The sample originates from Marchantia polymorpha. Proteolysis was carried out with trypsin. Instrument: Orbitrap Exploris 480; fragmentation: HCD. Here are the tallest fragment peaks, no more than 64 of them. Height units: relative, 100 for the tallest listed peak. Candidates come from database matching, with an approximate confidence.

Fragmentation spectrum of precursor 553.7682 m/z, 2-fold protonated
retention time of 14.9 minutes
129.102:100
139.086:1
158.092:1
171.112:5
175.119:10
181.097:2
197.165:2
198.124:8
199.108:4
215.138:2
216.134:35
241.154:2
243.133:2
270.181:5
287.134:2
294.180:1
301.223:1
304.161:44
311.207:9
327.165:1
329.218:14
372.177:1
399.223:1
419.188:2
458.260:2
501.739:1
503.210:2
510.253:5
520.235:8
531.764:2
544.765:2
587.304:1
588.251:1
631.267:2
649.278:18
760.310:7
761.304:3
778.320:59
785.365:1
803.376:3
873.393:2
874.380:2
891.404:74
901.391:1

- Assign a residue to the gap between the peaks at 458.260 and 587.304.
  With a residue mass of 129.043, glutamate (E) matches the gap of 129.044.

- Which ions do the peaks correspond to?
  158.092: y1-NH3; 175.119: y1; 198.124: b2-H2O; 199.108: b2-NH3; 215.138: internal IE-CO; 216.134: b2; 243.133: internal IE; 287.134: y2-NH3; 301.223: a3; 304.161: y2; 311.207: b3-H2O; 329.218: b3; 372.177: internal IEE; 419.188: y3; 458.260: b4; 501.739: y8-NH3^2; 503.210: y4-NH3; 510.253: y8^2; 520.235: y4; 544.765: precursor-H2O^2; 587.304: b5; 631.267: y5-H2O; 649.278: y5; 760.310: y6-H2O; 778.320: y6; 785.365: b7-H2O; 803.376: b7; 873.393: y7-H2O; 874.380: y7-NH3; 891.404: y7

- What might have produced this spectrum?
  SKIEETDER
Confidence in the match: 0.99